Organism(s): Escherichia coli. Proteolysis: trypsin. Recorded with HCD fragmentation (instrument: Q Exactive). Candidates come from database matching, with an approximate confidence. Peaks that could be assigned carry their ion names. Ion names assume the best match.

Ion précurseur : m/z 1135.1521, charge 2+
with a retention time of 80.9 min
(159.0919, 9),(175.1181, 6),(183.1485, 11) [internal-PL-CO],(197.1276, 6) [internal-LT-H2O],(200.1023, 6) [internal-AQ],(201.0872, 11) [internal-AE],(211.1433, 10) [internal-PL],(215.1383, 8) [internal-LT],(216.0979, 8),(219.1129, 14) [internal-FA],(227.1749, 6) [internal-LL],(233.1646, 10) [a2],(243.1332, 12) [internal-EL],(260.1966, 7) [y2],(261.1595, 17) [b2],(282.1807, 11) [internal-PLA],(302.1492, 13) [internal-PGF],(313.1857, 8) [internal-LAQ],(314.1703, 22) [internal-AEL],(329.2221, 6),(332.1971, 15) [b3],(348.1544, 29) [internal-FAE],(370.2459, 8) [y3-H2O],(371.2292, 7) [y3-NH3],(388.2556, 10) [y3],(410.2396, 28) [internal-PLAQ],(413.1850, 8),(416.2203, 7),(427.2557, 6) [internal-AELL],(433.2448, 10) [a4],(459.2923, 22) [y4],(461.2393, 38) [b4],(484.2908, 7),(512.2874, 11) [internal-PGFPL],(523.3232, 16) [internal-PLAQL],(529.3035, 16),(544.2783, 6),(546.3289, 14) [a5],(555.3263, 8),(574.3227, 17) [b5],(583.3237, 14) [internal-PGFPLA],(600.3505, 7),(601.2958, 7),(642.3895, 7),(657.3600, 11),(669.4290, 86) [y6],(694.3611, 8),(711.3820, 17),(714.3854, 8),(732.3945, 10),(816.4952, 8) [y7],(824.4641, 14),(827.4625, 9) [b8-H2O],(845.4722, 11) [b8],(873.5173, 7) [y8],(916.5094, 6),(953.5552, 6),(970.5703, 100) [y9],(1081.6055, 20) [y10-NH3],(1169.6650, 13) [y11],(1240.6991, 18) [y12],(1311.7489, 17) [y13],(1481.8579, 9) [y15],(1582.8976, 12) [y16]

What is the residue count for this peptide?
Length: 22 residues.

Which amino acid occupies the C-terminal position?
That is lysine (K).

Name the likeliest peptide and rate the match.
1. IFAELLTGLAAAQPGFPLAQLK, probability 99%

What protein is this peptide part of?
Bifunctional aspartokinase/homoserine dehydrogenase 1 (thrA, P00561), residues 70 to 91.

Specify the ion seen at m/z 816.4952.
Assignment for m/z 816.4952: y7, i.e. the last 7 residues (FPLAQLK), charge 1+.

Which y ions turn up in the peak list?
y2, y3, y4, y6, y7, y8, y9, y11, y12, y13, y15 and y16.